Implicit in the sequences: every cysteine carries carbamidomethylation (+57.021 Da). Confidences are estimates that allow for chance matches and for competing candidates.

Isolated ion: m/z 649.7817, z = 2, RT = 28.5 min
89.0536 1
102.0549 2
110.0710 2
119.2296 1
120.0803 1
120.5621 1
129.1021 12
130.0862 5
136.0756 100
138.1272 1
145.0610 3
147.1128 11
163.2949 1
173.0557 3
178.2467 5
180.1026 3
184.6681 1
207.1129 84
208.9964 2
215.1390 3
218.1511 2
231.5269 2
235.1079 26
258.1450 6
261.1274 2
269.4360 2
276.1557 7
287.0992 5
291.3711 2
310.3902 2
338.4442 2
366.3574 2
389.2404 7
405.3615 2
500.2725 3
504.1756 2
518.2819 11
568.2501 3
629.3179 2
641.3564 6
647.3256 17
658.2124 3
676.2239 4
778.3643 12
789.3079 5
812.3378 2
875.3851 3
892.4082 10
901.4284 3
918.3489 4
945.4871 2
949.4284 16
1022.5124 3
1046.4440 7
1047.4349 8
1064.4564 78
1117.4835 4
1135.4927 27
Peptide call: YADGEAVAEDMK - high, 90%
Modifications: none
Share of listed intensity explained: 74%
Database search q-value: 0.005
Measured neutral mass: 1297.549 Da
Termini: one end was not made by the enzyme
Order taken from the database: E5-M11
Peak identities:
102.0549: immonium E
129.1021: y(1)-18
130.0862: y(1)-17
136.0756: immonium Y
145.0610: internal DG-28
147.1128: y(1)
173.0557: internal DG
207.1129: a(2)
235.1079: b(2)
261.1274: y(2)-17
568.2501: y(11)^2
875.3851: y(8)-17
892.4082: y(8)
949.4284: y(9)
1046.4440: y(10)-18
1047.4349: y(10)-17
1064.4564: y(10)
1117.4835: y(11)-18
1135.4927: y(11)

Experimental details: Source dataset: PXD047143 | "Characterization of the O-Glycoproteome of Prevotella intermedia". The sample originates from Prevotella intermedia ATCC 25611 = DSM 20706. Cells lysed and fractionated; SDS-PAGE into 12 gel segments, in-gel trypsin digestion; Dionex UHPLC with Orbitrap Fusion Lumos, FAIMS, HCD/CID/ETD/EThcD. Sample details: strain: ATCC 25611. Proteolysis: trypsin. The mass spectrometer was Orbitrap Fusion Lumos.